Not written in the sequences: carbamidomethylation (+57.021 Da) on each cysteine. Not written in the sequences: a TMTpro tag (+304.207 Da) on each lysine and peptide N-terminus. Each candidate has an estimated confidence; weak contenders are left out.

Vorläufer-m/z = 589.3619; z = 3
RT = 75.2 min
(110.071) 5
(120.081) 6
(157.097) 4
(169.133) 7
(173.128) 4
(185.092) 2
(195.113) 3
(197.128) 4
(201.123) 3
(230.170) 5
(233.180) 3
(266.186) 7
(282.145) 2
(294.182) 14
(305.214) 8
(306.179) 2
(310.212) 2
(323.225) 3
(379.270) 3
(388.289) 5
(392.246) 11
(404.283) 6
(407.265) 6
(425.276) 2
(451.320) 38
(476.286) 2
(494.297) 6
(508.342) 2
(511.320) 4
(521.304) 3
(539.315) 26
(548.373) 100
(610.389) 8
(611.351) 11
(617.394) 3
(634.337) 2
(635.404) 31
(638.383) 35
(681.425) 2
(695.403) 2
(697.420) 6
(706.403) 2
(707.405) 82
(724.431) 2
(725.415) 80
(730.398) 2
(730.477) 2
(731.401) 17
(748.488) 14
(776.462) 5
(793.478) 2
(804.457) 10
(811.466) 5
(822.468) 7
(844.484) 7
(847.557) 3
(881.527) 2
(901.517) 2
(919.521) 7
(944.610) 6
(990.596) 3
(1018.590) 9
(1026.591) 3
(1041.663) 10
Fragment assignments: imm(F) at 120.081 | internal-SP-CO at 157.097 | internal-PV-CO at 169.133 | internal-LS-CO at 173.128 | internal-SP at 185.092 | internal-PP at 195.113 | internal-PV at 197.128 | internal-LS at 201.123 | internal-SPP at 282.145 | internal-PPV at 294.182 | tag ion at 305.214 | internal-PVL at 310.212 | b1 at 392.246 | internal-PPVL at 407.265 | y1 at 451.320 | internal-PPVLS at 494.297 | a2 at 511.320 | b2-H2O at 521.304 | b2 at 539.315 | y2 at 548.373 | a3 at 610.389 | y3-H2O at 617.394 | y3 at 635.404 | b3 at 638.383 | a4 at 697.420 | b4-H2O at 707.405 | b4 at 725.415 | y4-H2O at 730.477 | y4 at 748.488 | b5-H2O at 804.457 | b5 at 822.468 | y5 at 847.557 | b6-H2O at 901.517 | b6 at 919.521 | y6 at 944.610 | a7 at 990.596 | b7 at 1018.590 | y7 at 1041.663
First choice: SFVSPPVLSPK (confidence 99%)
PTMs: only the fixed ones
Matched intensity: 84%
Backbone bonds with an ion: 10 of 10
From protein: N-alpha-acetyltransferase 35, NatC auxiliary subunit (Naa35, Q6DKG0)
Observed mass: 1765.064 Da

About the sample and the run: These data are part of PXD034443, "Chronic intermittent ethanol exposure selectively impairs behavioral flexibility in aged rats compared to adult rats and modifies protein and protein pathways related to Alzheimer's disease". The sample was prepared from Rattus norvegicus. Sample details: material: hippocampus; time: aged (70 weeks old at start); tmt mix: ethanol gavage and water gavage rats; fraction: 19. The digest was prepared with trypsin. The measurements were made on Q Exactive HF.